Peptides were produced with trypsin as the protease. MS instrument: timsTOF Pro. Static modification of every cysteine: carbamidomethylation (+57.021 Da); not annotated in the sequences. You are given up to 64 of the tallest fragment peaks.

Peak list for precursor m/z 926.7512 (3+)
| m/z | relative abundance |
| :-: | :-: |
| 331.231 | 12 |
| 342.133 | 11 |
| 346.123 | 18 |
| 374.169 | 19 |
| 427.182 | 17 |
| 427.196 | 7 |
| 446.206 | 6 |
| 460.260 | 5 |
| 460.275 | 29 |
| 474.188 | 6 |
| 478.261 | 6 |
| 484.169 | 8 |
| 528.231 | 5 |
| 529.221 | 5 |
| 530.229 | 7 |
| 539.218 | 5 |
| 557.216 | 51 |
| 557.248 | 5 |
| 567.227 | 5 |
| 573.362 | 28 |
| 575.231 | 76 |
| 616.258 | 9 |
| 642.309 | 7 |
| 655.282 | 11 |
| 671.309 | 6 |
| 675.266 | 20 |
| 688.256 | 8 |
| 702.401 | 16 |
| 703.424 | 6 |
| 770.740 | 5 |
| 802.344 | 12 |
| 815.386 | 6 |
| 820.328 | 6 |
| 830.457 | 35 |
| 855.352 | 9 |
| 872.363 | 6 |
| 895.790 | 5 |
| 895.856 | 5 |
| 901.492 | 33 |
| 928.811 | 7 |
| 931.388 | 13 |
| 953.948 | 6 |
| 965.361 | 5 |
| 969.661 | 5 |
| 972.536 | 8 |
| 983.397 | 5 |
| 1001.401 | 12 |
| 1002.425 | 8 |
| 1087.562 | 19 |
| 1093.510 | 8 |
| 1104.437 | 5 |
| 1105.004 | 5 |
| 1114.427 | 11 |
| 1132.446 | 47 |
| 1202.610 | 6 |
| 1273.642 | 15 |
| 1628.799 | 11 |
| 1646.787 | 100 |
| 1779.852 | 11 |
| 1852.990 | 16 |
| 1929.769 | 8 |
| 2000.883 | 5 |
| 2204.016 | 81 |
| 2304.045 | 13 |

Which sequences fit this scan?
TDEQTPAEEMPFEADDAAQEIEALK
Posterior probability: 99%

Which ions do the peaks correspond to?
y3: 331.231
b3: 346.123
PFE internal: 374.169
PAEE internal: 427.182
y4: 460.275
b4: 474.188
y9-NH3²⁺: 478.261
b5-H2O: 557.216
y5: 573.362
b5: 575.231
PFEADD internal: 675.266
y6: 702.401
y15-NH3²⁺: 815.386
y7: 830.457
b8-NH3: 855.352
b8: 872.363
y8: 901.492
y17²⁺: 953.948
y9: 972.536
b9-H2O: 983.397
b9: 1001.401
y10: 1087.562
y20-H2O²⁺: 1093.510
b10-H2O: 1114.427
b10: 1132.446
y11: 1202.610
y12: 1273.642
y15-H2O: 1628.799
y15: 1646.787
y20: 2204.016

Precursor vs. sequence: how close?
Expected m/z 926.7481; deviation +3.3 ppm.